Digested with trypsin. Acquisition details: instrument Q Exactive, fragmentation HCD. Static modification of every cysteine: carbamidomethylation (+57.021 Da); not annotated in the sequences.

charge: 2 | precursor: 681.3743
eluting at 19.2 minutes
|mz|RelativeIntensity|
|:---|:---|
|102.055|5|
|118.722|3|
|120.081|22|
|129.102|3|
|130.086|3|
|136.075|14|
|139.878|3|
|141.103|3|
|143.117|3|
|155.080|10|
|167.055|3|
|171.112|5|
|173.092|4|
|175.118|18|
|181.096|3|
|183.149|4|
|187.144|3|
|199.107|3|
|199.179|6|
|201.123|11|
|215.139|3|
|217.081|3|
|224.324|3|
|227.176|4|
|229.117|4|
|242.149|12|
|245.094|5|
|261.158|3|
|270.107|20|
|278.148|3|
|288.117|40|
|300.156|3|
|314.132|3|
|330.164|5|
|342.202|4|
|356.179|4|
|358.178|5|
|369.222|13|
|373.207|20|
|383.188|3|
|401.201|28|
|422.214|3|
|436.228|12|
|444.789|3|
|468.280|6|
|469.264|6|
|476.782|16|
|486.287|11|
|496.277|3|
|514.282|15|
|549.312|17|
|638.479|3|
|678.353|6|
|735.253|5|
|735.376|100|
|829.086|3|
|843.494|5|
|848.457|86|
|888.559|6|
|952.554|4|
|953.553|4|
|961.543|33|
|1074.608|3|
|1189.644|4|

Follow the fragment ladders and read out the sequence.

The neutral mass calculated from the precursor m/z 681.3743 and charge 2+ is 1360.734 Da.

Start at 19.018 (water plus a proton) and follow the y series from the C-terminus:
y1 175.118: +156.100 = R
y? 436.228: +261.110 = a gap that fits F + N (order open)
y? 549.312: +113.084 = L/I
y? 678.353: +129.041 = E
y? 735.376: +57.023 = G
y? 848.457: +113.081 = L/I
y? 961.543: +113.086 = L/I
y? 1189.644: +228.101 = a gap that fits D + L/I, or E + V, or M + P, or N + N (order open)
Final y -> MH+: 172.10 = a gap that fits A + T (order open)

b ladder, read from the N-terminal end, beginning with a proton (1.007):
b2 173.092: +172.085 = a gap that fits A + T (order open)
b3 288.117: +115.025 = D
b4 401.201: +113.084 = L/I
b5 514.282: +113.081 = L/I

That gives {172.085}DLLLGEL{261.110}R; these steps do not settle the rest. I and L are not distinguished.

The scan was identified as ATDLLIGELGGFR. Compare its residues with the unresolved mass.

172.085 Da is AT, whose residues add up to 172.085.
261.110 Da is GGF, whose residues add up to 261.111.
Its calculated mass is 1360.735 Da, and the precursor gives 1360.734.

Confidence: high, 99%
Peak identities: immonium E at 102.055, immonium F at 120.081, IG-CO internal at 143.117, b2-H2O+ at 155.080, IG internal at 171.112, b2+ at 173.092, y1+ at 175.118, LL-CO internal at 199.179, DL-CO internal at 201.123, TD internal at 217.081, LL internal at 227.176, DL internal at 229.117, b3-H2O+ at 270.107, b3+ at 288.117, IGE internal at 300.156, TDL internal at 330.164, DLL internal at 342.202, a4+ at 373.207, b4-H2O+ at 383.188, b4+ at 401.201, y4+ at 436.228, a5+ at 486.287, b5-H2O+ at 496.277, b5+ at 514.282, y5+ at 549.312, y6+ at 678.353, y7+ at 735.376, y8+ at 848.457, y9+ at 961.543, y11+ at 1189.644